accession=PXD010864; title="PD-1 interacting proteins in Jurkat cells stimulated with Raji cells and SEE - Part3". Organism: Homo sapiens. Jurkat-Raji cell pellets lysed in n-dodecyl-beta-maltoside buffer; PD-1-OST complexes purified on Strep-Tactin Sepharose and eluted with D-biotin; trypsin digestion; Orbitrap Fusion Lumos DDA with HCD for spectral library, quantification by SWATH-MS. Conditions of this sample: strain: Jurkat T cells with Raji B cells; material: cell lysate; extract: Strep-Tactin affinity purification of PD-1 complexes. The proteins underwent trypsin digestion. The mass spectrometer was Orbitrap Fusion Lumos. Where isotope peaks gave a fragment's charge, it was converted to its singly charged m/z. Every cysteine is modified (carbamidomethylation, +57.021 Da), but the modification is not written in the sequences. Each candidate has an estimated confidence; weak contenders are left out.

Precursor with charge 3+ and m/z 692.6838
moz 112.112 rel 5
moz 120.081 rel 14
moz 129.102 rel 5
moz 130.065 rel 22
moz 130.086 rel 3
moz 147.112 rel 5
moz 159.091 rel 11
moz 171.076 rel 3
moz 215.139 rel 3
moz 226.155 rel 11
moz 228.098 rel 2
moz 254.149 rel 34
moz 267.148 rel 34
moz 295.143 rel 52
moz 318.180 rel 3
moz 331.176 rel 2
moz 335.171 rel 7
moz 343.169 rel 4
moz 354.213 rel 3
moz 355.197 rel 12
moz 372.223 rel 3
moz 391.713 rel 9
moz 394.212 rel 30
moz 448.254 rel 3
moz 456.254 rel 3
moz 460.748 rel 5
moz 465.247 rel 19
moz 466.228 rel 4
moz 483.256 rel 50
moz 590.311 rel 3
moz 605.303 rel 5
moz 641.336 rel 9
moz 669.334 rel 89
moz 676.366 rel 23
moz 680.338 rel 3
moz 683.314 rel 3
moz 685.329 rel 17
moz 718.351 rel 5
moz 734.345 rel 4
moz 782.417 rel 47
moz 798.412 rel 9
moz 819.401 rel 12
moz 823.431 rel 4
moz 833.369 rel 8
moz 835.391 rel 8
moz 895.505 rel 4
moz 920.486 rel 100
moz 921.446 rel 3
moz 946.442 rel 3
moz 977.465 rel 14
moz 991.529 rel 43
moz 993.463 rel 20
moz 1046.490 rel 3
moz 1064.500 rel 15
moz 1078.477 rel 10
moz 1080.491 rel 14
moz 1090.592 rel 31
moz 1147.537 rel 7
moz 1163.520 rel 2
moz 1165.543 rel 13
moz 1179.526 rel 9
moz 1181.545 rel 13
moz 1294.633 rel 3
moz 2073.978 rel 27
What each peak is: -
Best hit: no confident match
Measured neutral mass: 2075.030 Da